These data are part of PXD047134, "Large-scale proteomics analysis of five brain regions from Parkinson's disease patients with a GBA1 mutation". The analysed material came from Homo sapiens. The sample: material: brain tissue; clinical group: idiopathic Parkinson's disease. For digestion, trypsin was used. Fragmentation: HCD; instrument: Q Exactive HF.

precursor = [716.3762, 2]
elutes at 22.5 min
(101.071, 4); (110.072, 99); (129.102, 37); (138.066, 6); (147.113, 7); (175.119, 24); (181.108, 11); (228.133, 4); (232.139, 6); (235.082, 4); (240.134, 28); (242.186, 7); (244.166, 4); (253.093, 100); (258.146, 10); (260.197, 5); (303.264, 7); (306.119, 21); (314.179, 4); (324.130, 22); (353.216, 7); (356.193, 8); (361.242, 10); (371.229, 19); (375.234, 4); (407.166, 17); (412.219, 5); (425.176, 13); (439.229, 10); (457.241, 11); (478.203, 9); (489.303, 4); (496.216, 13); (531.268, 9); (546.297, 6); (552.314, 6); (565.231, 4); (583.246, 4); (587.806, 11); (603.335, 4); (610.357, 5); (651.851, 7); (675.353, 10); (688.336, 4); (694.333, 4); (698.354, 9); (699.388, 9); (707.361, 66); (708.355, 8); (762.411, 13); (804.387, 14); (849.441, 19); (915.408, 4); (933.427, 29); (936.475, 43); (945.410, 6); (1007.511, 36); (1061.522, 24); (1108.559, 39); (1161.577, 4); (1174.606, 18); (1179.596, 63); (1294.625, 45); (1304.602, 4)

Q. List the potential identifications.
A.
1. EKLKEEENTVGR (99%)

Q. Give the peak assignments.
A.
175.119 y1
232.139 y2
240.134 b2-H2O
258.146 b2
314.179 y3-NH3
353.216 b3-H2O
371.229 b3
531.268 y9^2
546.297 y5
587.806 y10^2
610.357 b5-H2O
651.851 y11^2
675.353 y6
707.361 parent-H2O^2
804.387 y7
915.408 y8-H2O
933.427 y8
1061.522 y9
1174.606 y10
Further peaks fit a co-eluting peptide: HDATASSSSAAATVR (2+), giving b2 253.093, b3 324.130, y3 375.234, b4 425.176, b5 496.216, b6 583.246, y8 762.411, y9 849.441, y10 936.475, y11 1007.511, y12 1108.559, y13 1179.596, y14 1294.625